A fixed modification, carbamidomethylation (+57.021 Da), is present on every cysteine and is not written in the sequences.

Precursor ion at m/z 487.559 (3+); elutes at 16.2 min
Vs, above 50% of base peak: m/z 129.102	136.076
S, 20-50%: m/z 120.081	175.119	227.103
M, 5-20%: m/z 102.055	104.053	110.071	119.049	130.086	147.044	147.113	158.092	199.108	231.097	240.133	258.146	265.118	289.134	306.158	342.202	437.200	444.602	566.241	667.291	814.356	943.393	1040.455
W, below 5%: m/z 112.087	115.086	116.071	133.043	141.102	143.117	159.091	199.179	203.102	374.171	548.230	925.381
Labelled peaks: y1 +R 175.12; y2 +M 306.16; y3 +M 437.20; y4 +E 566.24; y5 +T 667.29; y6 +F 814.36; y7 +E 943.39; y8 +P 1040.46; y1-NH3 158.09; y2-NH3 289.13; y4-H2O 548.23; y7-H2O 925.38; a2 265.12; internal PE-CO 199.11; internal TE-CO 203.10; internal PE 227.10; internal TE 231.10; internal EK-H2O 240.13; internal EK 258.15; internal PEF 374.17; immonium E 102.06; immonium M 104.05; immonium R-NH3 112.09; immonium F 120.08; immonium Y 136.08
Proposed sequence: YEKPEFTEMMR
Confidence in the match: confident
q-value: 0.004
Neutral mass: 1459.655 Da

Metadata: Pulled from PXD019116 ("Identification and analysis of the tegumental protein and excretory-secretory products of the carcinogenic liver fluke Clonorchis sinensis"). Organisms in this study: Rattus norvegicus and Clonorchis sinensis. Recorded for this sample: time: adult stage. Cleavage enzyme: trypsin. Spectra from LTQ Orbitrap Elite.